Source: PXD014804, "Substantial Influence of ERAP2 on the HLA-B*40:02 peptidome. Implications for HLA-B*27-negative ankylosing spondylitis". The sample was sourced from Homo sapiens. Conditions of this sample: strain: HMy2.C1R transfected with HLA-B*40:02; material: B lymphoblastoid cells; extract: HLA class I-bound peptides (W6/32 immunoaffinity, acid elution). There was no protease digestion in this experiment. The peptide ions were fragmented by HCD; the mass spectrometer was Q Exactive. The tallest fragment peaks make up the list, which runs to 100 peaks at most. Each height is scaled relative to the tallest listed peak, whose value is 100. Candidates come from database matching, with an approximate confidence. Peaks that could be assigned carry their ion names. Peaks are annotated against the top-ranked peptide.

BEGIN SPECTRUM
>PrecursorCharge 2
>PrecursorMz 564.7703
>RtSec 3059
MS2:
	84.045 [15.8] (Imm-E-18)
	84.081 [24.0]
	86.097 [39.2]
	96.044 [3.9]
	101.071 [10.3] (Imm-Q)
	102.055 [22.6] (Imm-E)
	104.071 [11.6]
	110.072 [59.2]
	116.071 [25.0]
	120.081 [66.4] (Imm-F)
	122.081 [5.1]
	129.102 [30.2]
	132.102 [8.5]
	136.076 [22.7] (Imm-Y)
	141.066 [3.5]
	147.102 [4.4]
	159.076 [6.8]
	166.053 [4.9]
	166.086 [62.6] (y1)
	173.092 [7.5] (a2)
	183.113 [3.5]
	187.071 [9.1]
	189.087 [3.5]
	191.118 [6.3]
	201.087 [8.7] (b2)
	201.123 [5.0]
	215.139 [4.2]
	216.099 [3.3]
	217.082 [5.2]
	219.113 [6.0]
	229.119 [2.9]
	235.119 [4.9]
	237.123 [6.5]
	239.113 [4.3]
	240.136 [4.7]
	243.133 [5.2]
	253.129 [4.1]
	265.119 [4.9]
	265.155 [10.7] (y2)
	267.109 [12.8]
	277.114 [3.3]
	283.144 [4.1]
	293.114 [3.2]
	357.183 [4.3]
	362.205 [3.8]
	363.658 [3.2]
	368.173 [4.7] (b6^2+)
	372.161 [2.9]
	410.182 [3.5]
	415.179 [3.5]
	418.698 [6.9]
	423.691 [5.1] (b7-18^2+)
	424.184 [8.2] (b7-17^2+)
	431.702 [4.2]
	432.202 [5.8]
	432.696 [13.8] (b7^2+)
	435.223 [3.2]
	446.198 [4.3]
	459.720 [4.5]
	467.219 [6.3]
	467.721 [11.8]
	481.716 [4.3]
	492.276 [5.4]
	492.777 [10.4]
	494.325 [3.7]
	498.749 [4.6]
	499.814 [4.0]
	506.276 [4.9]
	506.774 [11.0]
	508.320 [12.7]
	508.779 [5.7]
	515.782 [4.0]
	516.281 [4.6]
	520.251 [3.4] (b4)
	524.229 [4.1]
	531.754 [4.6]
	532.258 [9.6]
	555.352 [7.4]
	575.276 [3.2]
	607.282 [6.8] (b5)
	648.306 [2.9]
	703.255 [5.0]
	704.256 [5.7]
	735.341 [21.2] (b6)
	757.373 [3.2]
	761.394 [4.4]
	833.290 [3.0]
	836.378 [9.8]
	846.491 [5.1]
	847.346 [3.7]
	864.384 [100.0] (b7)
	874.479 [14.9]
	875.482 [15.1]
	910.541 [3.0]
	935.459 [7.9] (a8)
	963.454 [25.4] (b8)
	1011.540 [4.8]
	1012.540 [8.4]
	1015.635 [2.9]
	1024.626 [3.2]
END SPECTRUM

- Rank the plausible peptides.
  {"AERYSQEVF": "99%"}

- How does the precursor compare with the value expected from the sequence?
  m/z calculated: 564.7696. Resulting error: +1.2 ppm.

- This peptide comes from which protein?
  Apoptosis regulatory protein Siva (SIVA1, O15304), residues 31 to 39.

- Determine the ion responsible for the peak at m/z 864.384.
  That's b7 at m/z 864.384, in other words the first 7 residues (AERYSQE), charge 1+.